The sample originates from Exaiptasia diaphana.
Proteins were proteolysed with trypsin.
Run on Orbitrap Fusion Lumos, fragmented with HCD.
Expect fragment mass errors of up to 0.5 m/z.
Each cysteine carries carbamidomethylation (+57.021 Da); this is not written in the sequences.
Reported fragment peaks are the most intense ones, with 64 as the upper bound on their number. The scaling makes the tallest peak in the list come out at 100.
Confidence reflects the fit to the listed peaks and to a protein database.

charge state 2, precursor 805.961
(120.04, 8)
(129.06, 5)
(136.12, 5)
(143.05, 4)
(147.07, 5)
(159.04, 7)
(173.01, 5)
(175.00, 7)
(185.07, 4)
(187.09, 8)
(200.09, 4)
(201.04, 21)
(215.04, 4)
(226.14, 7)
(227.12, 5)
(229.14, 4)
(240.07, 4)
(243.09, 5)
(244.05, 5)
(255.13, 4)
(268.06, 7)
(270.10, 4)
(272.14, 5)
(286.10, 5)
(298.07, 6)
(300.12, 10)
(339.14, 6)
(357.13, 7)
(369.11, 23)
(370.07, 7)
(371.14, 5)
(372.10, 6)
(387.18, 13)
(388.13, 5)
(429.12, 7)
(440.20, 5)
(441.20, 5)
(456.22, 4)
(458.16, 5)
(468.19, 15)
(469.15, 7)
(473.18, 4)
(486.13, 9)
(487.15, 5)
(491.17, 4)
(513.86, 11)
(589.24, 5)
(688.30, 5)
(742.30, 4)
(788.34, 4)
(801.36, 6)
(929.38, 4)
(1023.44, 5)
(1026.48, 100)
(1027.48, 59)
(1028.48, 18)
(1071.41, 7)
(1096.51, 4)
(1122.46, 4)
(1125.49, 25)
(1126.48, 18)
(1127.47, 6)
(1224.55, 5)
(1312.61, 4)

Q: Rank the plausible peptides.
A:
1) AEVSVVPQLVSDLVR [0.99]

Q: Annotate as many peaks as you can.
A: 173.01 a2; 175.00 y1; 201.04 b2; 272.14 a3; 300.12 b3; 369.11 b4-18; 370.07 b4-18+i; 387.18 y3 or b4; 458.16 a5; 468.19 b5-18; 486.13 b5; 513.86 y9^2; 589.24 y5; 688.30 y6; 801.36 y7; 929.38 y8; 1026.48 y9; 1027.48 y9+i; 1125.49 y10; 1126.48 y10+i

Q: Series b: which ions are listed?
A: b2, b3 and b5.

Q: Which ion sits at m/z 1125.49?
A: Peak m/z 1125.49 -> y10: the last 10 residues (VPQLVSDLVR), charge 1+.